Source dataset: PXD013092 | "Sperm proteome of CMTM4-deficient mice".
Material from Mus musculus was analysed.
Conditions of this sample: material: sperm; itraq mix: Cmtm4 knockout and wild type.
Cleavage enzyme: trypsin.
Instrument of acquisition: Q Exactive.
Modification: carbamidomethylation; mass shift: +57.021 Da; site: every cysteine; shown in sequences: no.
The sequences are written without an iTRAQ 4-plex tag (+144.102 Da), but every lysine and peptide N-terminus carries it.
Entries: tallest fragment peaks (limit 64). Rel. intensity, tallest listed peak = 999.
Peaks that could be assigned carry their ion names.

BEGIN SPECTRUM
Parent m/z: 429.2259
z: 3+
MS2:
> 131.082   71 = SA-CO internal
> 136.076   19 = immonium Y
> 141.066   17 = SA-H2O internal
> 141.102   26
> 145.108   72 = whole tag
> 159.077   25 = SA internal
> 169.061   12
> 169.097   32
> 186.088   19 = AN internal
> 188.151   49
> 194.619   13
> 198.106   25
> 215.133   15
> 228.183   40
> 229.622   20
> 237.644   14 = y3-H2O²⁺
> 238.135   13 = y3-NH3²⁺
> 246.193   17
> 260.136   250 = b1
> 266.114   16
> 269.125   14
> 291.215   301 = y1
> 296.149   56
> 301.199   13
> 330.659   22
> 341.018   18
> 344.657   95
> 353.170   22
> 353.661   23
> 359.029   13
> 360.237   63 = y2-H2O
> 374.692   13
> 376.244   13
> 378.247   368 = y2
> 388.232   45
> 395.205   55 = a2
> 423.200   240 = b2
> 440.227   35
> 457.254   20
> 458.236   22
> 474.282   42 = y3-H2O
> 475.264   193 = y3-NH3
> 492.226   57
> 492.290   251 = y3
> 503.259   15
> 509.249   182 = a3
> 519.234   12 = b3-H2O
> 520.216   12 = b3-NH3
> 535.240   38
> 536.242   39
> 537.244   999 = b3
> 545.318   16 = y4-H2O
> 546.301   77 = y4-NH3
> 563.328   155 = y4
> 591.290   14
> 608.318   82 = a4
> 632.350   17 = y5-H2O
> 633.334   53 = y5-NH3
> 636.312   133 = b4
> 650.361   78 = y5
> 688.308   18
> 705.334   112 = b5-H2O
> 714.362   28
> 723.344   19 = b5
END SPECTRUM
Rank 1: DYNVSANSK
Reliability: 0.99
Chemical formula: C49[13C]6H88N14[15N]2O19 | Monoisotopic mass: 1284.6554 Da | Mass error: +0.4 ppm | Explained intensity: 82% | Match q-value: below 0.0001 | From protein: L-lactate dehydrogenase C chain (Ldhc, P00342) | Position in protein: 82-90 | Species: Mus musculus